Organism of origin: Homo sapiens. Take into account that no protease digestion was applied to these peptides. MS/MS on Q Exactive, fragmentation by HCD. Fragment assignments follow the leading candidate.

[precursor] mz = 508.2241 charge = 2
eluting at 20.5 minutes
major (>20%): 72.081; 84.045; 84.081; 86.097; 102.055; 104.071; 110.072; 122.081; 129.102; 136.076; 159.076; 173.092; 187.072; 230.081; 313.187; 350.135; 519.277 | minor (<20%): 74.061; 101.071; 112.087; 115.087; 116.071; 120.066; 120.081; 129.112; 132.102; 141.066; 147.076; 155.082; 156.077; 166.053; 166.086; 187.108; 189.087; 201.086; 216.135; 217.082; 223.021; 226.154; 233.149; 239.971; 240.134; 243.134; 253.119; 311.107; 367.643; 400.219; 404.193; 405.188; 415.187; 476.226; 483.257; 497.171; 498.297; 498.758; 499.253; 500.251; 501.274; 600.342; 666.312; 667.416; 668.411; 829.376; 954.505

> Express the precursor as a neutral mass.
In daltons, 1014.434, from (m/z − 1.00728) × 2.

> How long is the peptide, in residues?
The peptide is 9 residues long.

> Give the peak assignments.
m/z 120.066: y1
m/z 519.277: y5
m/z 666.312: y6
m/z 829.376: y7
m/z 415.187: y7(2+)
m/z 187.072: b2
m/z 350.135: b3
m/z 497.171: b4
m/z 102.055: y1-H2O
m/z 189.087: y2-H2O
m/z 159.076: a2
m/z 476.226: parent-CH4SO(2+)
m/z 313.187: int. PSK
m/z 400.219: int. PSKS
m/z 74.061: immonium T
m/z 84.045: immonium E-H2O
m/z 84.081: immonium K-NH3
m/z 136.076: immonium Y

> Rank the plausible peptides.
GEYM[Oxidation]PSKST
Certainty: secure

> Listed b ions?
b2, b3 and b4.

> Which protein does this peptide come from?
Zinc finger MYM-type protein 5 (ZMYM5, Q9UJ78), residues 384 to 392.

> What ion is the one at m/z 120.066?
Peak m/z 120.066 -> y1: the last residue (T), charge 1+.

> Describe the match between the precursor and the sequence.
With a calculated m/z of 508.2237, the error comes to +0.8 ppm.